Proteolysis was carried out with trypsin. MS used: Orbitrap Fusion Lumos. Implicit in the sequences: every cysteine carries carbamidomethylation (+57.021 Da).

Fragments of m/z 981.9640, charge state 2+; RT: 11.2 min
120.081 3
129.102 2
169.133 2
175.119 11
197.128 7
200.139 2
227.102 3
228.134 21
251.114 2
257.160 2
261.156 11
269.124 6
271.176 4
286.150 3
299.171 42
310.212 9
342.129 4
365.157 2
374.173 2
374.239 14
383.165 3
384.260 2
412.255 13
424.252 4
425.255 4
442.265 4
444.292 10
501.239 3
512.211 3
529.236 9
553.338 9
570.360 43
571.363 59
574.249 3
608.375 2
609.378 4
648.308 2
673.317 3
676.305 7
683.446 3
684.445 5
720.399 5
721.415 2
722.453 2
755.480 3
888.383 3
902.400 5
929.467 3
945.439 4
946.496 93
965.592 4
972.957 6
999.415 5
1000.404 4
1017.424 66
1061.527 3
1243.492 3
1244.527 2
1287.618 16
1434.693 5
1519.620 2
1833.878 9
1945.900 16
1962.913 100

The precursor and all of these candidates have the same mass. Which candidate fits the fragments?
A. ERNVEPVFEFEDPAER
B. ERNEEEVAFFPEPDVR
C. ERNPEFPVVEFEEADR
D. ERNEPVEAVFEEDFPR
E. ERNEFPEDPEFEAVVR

Candidate E: ERNEFPEDPEFEAVVR.

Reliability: 0.99
Marked peaks:
| m/z | ion |
|---|---|
| 175.119 | y1 |
| 444.292 | y4 |
| 720.399 | y6 |
| 946.496 | y8 |
| 1061.527 | y9 |
| 1287.618 | y11 |
| 1434.693 | y12 |
| 1833.878 | y15 |
| 286.150 | b2 |
| 529.236 | b4 |
| 676.305 | b5 |
| 902.400 | b7 |
| 1017.424 | b8 |
| 1519.620 | b12 |
| 257.160 | y2-NH3 |
| 929.467 | y8-NH3 |
| 269.124 | b2-NH3 |
| 383.165 | b3-NH3 |
| 512.211 | b4-NH3 |
| 999.415 | b8-H2O |
| 1000.404 | b8-NH3 |
| 501.239 | a4 |
| 648.308 | a5 |
| 972.957 | precursor-H2O^2+ |
| 1962.913 | precursor |
| 342.129 | int. PED |
| 374.173 | int. EFP |
| 574.249 | int. PEFEA |
| 673.317 | int. PEFEAV |
| 120.081 | imm(F) |